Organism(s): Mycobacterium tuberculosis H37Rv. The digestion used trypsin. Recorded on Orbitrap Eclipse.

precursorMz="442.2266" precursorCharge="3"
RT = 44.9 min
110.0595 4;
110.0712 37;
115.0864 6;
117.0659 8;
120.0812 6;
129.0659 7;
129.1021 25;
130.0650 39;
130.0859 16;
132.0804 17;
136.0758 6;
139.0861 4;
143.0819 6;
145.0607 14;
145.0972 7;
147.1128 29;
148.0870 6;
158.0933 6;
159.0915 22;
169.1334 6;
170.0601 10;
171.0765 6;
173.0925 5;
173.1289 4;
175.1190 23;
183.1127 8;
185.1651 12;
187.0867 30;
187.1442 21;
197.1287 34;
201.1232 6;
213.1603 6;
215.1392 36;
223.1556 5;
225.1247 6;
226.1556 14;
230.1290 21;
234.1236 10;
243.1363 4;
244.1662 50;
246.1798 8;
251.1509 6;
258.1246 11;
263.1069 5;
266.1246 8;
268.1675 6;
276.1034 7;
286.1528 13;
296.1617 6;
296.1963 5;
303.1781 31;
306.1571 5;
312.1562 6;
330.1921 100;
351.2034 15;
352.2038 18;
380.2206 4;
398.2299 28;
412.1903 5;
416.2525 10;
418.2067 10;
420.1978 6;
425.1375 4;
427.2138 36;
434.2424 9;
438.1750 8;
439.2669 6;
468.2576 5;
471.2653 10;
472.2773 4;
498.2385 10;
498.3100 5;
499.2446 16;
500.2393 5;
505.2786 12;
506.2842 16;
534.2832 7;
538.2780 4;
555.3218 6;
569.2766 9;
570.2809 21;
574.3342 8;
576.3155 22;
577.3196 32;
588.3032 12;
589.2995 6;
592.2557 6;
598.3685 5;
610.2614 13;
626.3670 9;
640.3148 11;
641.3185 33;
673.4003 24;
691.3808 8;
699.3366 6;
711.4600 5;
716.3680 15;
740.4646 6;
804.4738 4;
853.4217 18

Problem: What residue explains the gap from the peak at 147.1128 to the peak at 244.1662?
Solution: The gap amounts to 97.0534; the matching residue is proline (P) at residue mass 97.0528.

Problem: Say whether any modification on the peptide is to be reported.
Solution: No modification to report.

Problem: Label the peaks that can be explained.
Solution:
147.1128: y(1)
244.1662: y(2)
416.2525: y(4)
588.3032: y(6)
716.3680: y(7)
853.4217: y(8)
427.2138: y(8)²⁺
534.2832: y(10)²⁺
258.1246: b(2)
129.1021: y(1)-H2O
130.0859: y(1)-NH3
226.1556: y(2)-H2O
699.3366: y(7)-NH3
418.2067: y(8)-H2O²⁺
296.1617: b(5)-H2O²⁺
230.1290: a(2)
438.1750: internal HQGD
538.2780: internal WTIH
110.0712: imm. H
159.0915: imm. W

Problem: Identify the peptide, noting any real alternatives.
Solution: AWTIHQGDTAPK
Probability: 0.99
Apparently also in the isolation window: ELAAM(+15.99)GFK, charge 2, m/z 441.72; its peaks: b(2) 243.1363, y(3) 351.2034, y(4) 498.2385, y(5) 569.2766, y(6) 640.3148